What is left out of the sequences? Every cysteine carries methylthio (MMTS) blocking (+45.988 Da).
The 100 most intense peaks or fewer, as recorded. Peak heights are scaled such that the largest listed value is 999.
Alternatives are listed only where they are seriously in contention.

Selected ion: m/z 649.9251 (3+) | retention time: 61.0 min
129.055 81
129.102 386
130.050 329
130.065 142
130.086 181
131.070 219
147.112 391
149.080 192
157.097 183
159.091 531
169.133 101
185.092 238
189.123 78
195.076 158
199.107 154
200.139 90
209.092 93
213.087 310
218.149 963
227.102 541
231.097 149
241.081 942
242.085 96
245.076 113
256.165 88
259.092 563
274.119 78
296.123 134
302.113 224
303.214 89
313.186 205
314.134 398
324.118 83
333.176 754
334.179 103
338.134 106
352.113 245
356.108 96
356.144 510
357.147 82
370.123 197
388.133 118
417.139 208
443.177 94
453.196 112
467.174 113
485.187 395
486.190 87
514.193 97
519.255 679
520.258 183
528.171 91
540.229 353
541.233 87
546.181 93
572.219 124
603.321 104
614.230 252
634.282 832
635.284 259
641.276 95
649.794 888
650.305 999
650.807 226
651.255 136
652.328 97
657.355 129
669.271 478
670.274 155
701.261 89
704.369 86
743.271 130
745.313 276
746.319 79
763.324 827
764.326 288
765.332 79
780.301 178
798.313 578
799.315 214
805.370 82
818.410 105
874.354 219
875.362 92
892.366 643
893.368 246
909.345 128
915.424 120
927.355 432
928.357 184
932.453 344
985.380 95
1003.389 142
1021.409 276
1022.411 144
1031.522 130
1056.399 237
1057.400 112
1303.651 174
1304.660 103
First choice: SPEPEEEEEEEDWDAK
Certainty: likely, 70%
Other possibilities: PSEPEEEEEEEDWDAK - long shot, 25%
Identified fragments for the leading candidate: 129.102 y1-H2O, 130.086 y1-NH3, 147.112 y1, 157.097 a2, 159.091 immonium W, 185.092 b2, 199.107 internal PE-CO, 200.139 y2-H2O, 209.092 internal PE-H2O, 218.149 y2, 227.102 internal PE, 231.097 internal EE-CO, 241.081 internal EE-H2O, 242.085 internal EE-H2O 13C, 245.076 internal ED, 259.092 internal EE, 274.119 internal DW-CO, 296.123 b3-H2O, 302.113 internal DW, 314.134 b3, 333.176 y3, 334.179 y3 13C, 338.134 internal EPE-H2O, 356.144 internal EPE, 357.147 internal EPE 13C, 370.123 internal EEE-H2O, 388.133 internal EEE, 417.139 internal DWD, 453.196 internal PEPE, 485.187 internal EPEE, 486.190 internal EPEE 13C, 519.255 y4, 520.258 y4 13C, 540.229 b5, 541.233 b5 13C, 546.181 internal EDWD, 614.230 internal PEEEE, 634.282 y5, 635.284 y5 13C, 641.276 a6, 669.271 b6, 670.274 b6 13C, 743.271 internal PEEEEE, 745.313 y6-H2O, 746.319 y6-H2O 13C, 763.324 y6, 764.326 y6 13C, 765.332 y6 13C2, 780.301 b7-H2O, 798.313 b7, 799.315 b7 13C, 874.354 y7-H2O, 875.362 y7-H2O 13C, 892.366 y7, 893.368 y7 13C, 909.345 b8-H2O, 927.355 b8, 928.357 b8 13C, 1003.389 y8-H2O, 1021.409 y8, 1022.411 y8 13C, 1056.399 b9, 1057.400 b9 13C

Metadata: The sample was taken from Marchantia polymorpha. Digestion enzyme: trypsin. Fragmentation by HCD; spectra measured on Orbitrap Exploris 480.